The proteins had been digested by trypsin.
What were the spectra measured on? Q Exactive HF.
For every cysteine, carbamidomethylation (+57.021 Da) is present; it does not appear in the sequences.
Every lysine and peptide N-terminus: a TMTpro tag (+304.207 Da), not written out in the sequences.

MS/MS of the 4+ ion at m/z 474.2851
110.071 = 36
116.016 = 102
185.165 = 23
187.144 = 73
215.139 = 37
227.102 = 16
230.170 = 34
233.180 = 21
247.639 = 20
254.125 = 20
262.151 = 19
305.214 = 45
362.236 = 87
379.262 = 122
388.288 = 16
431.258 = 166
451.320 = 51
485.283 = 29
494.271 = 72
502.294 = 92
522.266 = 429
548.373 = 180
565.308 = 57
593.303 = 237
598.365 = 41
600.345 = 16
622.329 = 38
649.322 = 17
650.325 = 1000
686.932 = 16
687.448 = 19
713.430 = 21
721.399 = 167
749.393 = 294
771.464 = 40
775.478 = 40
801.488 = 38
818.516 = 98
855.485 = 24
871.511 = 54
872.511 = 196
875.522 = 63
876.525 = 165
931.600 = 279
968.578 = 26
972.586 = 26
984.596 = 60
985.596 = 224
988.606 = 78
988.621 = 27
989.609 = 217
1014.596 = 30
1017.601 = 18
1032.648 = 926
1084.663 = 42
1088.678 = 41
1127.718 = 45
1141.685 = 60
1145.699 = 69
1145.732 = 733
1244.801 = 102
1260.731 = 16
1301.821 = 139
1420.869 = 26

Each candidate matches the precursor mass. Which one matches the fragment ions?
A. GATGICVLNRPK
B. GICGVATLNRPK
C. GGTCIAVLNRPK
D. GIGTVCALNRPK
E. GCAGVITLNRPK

GCAGVITLNRPK, listed as E.

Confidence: very strong, 99%
Fragment matches:
- 650.33: b_4
- 1032.65: y_6
- 1145.73: y_7
- 522.27: b_2
- 749.39: b_5
- 931.60: y_5
- 593.30: b_3
- 548.37: y_2
- 721.40: a_5
- 1301.82: y_9
- 1244.80: y_8
- 818.52: y_4
- 362.24: b_1
- 187.14: int. IT-28
- 494.27: a_2
- 565.31: a_3
- 451.32: y_1
- 305.21: whole tag
- 1127.72: y_7-18
- 801.49: y_4-17
- 622.33: a_4
- 215.14: int. IT
- 485.28: int. TLNR
- 687.45: y_3-17
- 686.93: y_10(2+)